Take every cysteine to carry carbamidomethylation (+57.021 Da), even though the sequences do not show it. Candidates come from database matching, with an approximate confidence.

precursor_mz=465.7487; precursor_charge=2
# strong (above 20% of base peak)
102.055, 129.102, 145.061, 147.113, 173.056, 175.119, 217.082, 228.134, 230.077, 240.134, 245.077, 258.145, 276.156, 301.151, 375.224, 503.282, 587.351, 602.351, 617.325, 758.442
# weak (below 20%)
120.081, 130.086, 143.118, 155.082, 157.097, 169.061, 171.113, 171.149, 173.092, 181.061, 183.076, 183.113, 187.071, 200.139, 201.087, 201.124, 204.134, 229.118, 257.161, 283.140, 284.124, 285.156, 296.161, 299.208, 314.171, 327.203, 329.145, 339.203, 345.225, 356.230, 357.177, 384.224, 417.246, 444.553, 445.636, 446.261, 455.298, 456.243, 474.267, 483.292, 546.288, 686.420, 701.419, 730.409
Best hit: (+43.01)-EGVVGAVEK
Confidence: 99%
Mass error: +1.1 ppm
Cleavages seen: 8 of 8
Protein match: Gamma-synuclein (SNCG, O76070)
Precursor neutral mass: 929.483 Da
Order not fixed by the main ion series: none
Peak labels: 602.351 -> y_6; 503.282 -> y_5; 102.055 -> immonium E; 173.056 -> b_1; 230.077 -> b_2; 129.102 -> y_1-H2O; 228.134 -> internal VGA; 145.061 -> a_1; 276.156 -> y_2; 758.442 -> y_8; 258.145 -> y_2-H2O; 375.224 -> y_3; 147.113 -> y_1; 301.151 -> a_3; 357.177 -> internal GAVE; 130.086 -> y_1-NH3; 329.145 -> b_3; 327.203 -> internal VVGA; 446.261 -> y_4; 157.097 -> internal GV; 229.118 -> internal VE; 201.124 -> internal VE-CO; 701.419 -> y_7; 143.118 -> internal AV-CO; 171.113 -> internal AV

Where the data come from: Organism of origin: Homo sapiens. Sample details: clinical group: histologically normal; time: adult; material: adrenal gland; extract: basic reversed-phase peptide fractionation; method: basic reversed-phase fractionation, LTQ Orbitrap Velos; fraction: 28. Cleaved with trypsin. Fragmentation used: HCD.